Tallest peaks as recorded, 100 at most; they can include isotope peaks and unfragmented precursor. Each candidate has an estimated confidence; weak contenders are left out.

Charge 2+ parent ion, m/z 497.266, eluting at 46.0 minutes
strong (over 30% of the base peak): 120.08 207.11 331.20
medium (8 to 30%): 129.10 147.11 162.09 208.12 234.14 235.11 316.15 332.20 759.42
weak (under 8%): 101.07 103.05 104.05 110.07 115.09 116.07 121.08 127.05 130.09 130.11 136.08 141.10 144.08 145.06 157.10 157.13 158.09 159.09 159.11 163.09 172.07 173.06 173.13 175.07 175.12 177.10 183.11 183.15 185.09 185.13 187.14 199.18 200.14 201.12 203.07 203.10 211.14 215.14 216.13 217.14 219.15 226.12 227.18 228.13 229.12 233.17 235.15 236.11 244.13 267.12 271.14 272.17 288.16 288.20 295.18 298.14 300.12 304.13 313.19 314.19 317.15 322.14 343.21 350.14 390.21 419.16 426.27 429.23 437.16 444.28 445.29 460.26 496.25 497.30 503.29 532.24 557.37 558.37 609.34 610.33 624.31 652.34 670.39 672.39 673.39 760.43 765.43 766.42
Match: SFSDLLPSK, probability 0.99
PTMs: none
Calculated mass: 992.5179 Da
Cleavages seen: 7 of 8
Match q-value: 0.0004
Protein's organism: Drosophila melanogaster
Precursor neutral mass: 992.517 Da
Residues whose order the peaks leave open: S1-F2
Peak identities: 120.08 = Imm-F, 121.08 = Imm-F M+1, 129.10 = y1-H2O, 130.09 = y1-NH3, 130.11 = y1-H2O M+1, 147.11 = y1, 157.10 = internal-PS-CO, 175.07 = internal-SD-CO, 183.15 = internal-LP-CO, 185.09 = internal-PS, 199.18 = internal-LL-CO, 201.12 = internal-DL-CO, 203.07 = internal-SD, 207.11 = a2, 208.12 = a2 M+1, 211.14 = internal-LP, 216.13 = y2-H2O, 217.14 = y2-H2O M+1, 227.18 = internal-LL, 229.12 = internal-DL, 234.14 = y2, 235.11 = b2, 235.15 = y2 M+1, 236.11 = b2 M+1, 298.14 = internal-SDL-H2O, 304.13 = b3-H2O, 313.19 = y3-H2O, 314.19 = y3-H2O M+1, 316.15 = internal-SDL, 317.15 = internal-SDL M+1, 322.14 = b3, 331.20 = y3, 332.20 = y3 M+1, 350.14 = internal-FSD, 419.16 = b4-H2O, 426.27 = y4-H2O, 429.23 = internal-SDLL, 437.16 = b4, 444.28 = y4, 445.29 = y4 M+1, 532.24 = b5-H2O, 557.37 = y5, 558.37 = y5 M+1, 672.39 = y6, 673.39 = y6 M+1, 759.42 = y7, 760.43 = y7 M+1

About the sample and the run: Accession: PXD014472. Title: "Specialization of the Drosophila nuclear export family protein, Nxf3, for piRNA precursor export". The sample was prepared from Drosophila melanogaster. Conditions of this sample: strain: w1118; material: ovary; genotype: wild type (control); time: 3-5 days old; treatment: Nxf3 immunoprecipitation; extract: anti-Nxf3 immunoprecipitate, on-bead trypsin digest. The proteins had been digested by trypsin. Mass spectrometer Q Exactive HF, fragmentation HCD.